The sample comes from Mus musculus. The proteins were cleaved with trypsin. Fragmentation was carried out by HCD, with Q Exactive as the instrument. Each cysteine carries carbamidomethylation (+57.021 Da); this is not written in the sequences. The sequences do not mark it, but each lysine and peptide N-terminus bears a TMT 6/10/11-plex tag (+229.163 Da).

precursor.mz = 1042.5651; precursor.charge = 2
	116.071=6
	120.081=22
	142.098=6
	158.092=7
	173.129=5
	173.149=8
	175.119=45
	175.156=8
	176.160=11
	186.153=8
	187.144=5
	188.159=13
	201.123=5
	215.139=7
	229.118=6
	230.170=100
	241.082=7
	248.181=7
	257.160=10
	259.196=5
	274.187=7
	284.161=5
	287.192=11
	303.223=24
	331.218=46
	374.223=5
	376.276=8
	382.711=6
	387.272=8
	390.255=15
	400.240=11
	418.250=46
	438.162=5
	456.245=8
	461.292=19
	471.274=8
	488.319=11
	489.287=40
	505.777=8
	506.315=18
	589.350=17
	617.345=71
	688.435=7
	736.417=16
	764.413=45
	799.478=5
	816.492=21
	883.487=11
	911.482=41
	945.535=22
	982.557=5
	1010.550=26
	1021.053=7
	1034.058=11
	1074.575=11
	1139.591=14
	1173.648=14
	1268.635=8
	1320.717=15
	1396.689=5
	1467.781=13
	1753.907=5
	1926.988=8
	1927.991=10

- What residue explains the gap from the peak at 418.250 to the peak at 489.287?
  The gap is 71.037, which matches alanine (A), residue mass 71.037.

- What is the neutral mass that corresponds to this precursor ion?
  2083.116 Da, from (m/z − 1.00728) × 2.

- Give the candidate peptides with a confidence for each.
  TSAQFFVEEQSITIVR (99%)

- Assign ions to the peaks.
  120.081 immonium F, 158.092 y1-NH3, 173.129 int SI-CO, 175.119 y1, 187.144 int IT-CO, 201.123 int SI, 215.139 int IT, 229.118 int VE, 230.170 whole tag, 257.160 y2-NH3, 274.187 y2, 303.223 a1, 331.218 b1, 387.272 y3, 390.255 a2, 400.240 b2-H2O, 418.250 b2, 461.292 a3, 471.274 b3-H2O, 488.319 y4, 489.287 b3, 589.350 a4, 617.345 b4, 688.435 y6, 736.417 a5, 764.413 b5, 816.492 y7, 883.487 a6, 911.482 b6, 945.535 y8, 982.557 a7, 1010.550 b7, 1034.058 prec-NH3²⁺, 1074.575 y9, 1139.591 b8, 1173.648 y10, 1268.635 b9, 1320.717 y11, 1396.689 b10, 1467.781 y12, 1753.907 y15

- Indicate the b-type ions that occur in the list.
  b1, b2, b3, b4, b5, b6, b7, b8, b9 and b10.

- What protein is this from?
  Obscurin (Obscn, A2AAJ9), residues 2800 to 2815.

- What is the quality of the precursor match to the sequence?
  The mass error is +0.2 ppm, as the calculated m/z is 1042.5649.

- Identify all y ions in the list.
  y1, y2, y3, y4, y6, y7, y8, y9, y10, y11, y12 and y15.